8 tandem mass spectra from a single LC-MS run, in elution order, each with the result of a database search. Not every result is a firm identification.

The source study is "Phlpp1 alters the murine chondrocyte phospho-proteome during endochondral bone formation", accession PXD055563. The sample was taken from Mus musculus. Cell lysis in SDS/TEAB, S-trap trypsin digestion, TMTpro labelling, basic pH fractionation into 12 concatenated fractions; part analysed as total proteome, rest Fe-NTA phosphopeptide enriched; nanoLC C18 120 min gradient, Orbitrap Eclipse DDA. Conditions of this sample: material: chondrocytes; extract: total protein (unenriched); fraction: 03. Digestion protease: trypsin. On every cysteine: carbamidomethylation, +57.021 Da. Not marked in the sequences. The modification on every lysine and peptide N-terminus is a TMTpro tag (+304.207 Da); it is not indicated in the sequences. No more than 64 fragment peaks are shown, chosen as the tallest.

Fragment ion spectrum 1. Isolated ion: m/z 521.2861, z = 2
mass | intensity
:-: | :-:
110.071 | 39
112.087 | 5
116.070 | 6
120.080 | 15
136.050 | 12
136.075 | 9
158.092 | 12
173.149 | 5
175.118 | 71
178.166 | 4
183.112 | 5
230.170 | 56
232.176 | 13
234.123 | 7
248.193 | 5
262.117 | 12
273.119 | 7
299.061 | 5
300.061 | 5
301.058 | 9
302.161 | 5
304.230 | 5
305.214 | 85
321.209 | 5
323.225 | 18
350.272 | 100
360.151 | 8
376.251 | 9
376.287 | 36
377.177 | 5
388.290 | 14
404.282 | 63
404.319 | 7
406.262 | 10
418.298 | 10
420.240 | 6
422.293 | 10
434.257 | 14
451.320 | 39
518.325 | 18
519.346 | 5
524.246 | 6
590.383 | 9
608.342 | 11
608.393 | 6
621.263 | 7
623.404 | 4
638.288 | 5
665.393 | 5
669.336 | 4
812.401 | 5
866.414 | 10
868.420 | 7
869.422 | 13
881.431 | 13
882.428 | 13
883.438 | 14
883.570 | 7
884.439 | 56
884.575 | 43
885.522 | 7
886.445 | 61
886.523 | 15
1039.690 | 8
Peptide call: unassigned

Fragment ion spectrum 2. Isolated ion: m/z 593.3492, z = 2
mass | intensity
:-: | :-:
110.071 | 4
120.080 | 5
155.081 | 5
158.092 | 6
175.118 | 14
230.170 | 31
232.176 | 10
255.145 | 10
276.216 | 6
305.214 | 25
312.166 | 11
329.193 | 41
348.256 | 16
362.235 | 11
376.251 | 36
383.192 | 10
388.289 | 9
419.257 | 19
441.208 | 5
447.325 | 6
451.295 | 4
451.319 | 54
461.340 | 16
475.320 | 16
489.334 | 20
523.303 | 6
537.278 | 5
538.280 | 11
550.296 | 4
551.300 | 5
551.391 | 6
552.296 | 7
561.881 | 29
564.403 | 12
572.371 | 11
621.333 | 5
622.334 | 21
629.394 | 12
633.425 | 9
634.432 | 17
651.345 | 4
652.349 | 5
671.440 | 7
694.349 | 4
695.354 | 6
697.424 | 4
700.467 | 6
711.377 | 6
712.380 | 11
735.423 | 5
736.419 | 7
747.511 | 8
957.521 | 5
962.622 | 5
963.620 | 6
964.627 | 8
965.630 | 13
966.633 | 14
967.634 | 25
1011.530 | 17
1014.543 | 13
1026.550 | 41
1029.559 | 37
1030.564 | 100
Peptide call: GLPGVEGPR (prob. 0.75); or another sequence or form (prob. 0.25)
Labelled peaks:
158.092 → y1-NH3
175.118 → y1
255.145 → y2-NH3
305.214 → cleaved tag
312.166 → y3-NH3
329.193 → y3
362.235 → b1
441.208 → y4-NH3
447.325 → a2
475.320 → b2
572.371 → b3
629.394 → b4
694.349 → y7-NH3
711.377 → y7

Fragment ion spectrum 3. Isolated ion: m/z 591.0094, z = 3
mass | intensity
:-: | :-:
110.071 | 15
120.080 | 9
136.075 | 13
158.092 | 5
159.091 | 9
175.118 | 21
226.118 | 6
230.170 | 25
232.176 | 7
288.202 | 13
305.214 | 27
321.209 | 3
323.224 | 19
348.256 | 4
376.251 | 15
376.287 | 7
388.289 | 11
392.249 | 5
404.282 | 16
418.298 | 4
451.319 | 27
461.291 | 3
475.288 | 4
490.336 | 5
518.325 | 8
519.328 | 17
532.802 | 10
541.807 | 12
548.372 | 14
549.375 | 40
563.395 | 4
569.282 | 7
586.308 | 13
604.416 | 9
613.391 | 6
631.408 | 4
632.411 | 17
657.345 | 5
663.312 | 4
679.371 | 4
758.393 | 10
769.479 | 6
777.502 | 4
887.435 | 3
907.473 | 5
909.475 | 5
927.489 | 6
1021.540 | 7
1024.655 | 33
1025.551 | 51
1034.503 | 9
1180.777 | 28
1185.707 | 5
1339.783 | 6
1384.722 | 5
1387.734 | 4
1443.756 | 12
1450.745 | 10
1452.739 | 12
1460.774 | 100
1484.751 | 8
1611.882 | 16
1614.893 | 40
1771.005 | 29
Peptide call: KFETAPGAWR (prob. 0.90)
PTMs: only the fixed ones
Elemental formula: C70[13C]14H129N17[15N]4O20
Mass error: -0.6 ppm
Matched intensity: 18%
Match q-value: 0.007
Species: Mus musculus
Labelled peaks:
120.080 → imm. F
158.092 → y1-NH3
159.091 → imm. W
175.118 → y1
305.214 → cleaved tag
569.282 → y5-NH3
586.308 → y5
657.345 → y6
758.393 → y7
887.435 → y8
1034.503 → y9
1185.707 → b5
1339.783 → b7
1771.005 → prec

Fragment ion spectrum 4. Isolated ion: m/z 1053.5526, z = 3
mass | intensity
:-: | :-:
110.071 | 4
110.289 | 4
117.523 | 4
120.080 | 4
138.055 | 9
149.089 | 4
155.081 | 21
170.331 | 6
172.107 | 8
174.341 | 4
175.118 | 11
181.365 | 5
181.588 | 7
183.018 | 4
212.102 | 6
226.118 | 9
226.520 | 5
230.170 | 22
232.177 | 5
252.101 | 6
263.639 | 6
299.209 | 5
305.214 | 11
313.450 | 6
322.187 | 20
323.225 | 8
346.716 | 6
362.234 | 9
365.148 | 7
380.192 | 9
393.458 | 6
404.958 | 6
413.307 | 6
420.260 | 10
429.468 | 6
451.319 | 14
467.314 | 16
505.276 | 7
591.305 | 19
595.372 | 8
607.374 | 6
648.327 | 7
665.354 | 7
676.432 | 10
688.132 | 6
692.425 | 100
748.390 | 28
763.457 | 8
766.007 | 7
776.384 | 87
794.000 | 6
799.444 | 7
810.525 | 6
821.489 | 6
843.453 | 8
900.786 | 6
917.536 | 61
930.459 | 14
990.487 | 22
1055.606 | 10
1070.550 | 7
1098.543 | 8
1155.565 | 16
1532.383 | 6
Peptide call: none found

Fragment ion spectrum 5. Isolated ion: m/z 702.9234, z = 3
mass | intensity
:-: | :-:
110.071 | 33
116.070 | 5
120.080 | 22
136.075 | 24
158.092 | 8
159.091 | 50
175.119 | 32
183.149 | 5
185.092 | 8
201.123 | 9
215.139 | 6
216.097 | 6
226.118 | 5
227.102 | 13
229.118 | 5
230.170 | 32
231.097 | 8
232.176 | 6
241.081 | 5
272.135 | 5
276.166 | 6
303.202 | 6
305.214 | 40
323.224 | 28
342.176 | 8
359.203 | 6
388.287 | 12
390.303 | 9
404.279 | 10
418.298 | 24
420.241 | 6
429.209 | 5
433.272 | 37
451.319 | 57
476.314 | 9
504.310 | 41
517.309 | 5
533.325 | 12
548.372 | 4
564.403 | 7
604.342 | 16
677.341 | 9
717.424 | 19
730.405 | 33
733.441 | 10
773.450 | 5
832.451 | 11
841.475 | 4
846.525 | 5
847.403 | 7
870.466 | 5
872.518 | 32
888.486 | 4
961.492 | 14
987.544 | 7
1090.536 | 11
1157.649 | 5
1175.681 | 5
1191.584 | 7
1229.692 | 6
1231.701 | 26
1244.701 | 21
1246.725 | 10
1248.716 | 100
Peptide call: unassigned
A peptide near this m/z would explain some peaks: QAPEWTEEDLSQLTR (3+), giving y1 175.119, y2 276.166, b2 504.310, y4 517.309, y5 604.342, y6 717.424, b4 730.405, y7 832.451, y8 961.492, y9 1090.536, y10 1191.584

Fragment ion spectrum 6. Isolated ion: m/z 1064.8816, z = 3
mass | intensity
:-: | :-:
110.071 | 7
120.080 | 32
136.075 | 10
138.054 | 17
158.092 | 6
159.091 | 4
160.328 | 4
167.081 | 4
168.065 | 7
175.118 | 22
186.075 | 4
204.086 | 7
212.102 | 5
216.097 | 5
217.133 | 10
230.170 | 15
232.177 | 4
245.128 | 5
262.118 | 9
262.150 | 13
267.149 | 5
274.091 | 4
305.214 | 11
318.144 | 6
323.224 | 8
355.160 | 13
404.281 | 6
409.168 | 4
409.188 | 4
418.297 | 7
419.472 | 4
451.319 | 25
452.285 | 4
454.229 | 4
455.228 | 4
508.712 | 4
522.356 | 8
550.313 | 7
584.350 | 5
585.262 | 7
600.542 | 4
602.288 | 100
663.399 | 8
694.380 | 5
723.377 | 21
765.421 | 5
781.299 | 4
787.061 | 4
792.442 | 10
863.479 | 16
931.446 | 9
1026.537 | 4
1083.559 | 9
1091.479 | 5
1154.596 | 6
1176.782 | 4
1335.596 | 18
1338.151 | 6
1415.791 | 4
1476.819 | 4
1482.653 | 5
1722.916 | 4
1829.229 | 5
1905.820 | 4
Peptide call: no confident match

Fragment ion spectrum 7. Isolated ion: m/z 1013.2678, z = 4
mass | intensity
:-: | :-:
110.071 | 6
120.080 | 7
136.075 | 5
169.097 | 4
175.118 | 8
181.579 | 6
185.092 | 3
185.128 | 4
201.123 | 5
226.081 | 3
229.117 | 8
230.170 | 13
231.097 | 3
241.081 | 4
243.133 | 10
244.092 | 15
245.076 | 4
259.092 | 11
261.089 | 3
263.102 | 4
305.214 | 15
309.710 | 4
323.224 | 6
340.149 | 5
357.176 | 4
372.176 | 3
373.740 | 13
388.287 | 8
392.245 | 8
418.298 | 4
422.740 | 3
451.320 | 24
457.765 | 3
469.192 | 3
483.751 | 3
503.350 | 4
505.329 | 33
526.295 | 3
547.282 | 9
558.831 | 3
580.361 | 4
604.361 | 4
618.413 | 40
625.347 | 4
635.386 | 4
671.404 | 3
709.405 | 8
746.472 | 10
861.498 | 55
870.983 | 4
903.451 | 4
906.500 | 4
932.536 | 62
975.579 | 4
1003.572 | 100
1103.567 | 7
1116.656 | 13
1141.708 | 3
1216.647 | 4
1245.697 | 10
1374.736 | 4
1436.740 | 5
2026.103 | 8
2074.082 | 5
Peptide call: none found

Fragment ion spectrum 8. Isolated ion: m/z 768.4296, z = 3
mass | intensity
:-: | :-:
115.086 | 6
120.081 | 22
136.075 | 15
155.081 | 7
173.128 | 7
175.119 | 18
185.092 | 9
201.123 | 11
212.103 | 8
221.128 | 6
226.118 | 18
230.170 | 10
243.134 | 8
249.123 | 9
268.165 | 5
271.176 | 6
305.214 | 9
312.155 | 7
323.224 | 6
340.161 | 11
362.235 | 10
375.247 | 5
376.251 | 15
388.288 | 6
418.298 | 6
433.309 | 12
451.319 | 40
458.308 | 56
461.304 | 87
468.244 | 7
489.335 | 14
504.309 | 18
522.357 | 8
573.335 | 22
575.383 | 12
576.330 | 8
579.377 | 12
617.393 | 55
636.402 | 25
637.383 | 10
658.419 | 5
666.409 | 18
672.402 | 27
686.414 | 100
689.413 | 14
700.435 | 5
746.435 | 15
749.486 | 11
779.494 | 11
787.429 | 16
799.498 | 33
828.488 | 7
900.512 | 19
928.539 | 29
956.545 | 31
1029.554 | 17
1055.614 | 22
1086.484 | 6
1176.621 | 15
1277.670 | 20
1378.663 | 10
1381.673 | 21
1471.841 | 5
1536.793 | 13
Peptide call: not identified